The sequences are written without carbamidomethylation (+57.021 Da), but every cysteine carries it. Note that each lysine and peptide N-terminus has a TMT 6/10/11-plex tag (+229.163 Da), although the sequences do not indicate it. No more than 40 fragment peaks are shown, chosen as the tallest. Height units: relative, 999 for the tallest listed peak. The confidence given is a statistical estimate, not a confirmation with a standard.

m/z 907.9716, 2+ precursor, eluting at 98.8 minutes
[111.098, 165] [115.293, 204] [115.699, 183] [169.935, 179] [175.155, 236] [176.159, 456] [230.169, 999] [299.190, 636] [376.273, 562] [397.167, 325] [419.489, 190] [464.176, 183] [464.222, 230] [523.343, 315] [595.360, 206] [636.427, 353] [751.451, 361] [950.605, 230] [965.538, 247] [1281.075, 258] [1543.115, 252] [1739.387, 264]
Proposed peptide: S(+79.97)PNELVDDLFK, 99%
PTMs: phosphorylation on S1
Theoretical neutral mass: 1813.9269 Da
Error: +1.0 ppm
Backbone bonds with an ion: 6 of 10
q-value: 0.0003
Protein: NSFL1 cofactor p47 (NSFL1C, Q9UNZ2)
Residues: 114-124
Protein's organism: Homo sapiens
Fragment ions:
* 230.169 = tag ion
* 376.273 = y1+
* 397.167 = b1+
* 523.343 = y2+
* 636.427 = y3+
* 751.451 = y4+
* 965.538 = y6+

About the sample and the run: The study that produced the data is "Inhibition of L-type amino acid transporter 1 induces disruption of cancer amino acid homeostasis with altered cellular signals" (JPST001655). The biological source of the sample is Homo sapiens. Experimental condition: material: biliary tract cancer cells; strain: KKU-100; time: 30 min; extract: Fe(III)-IMAC phosphopeptide enrichment. Proteolysis was carried out with trypsin. Data acquired on Q Exactive.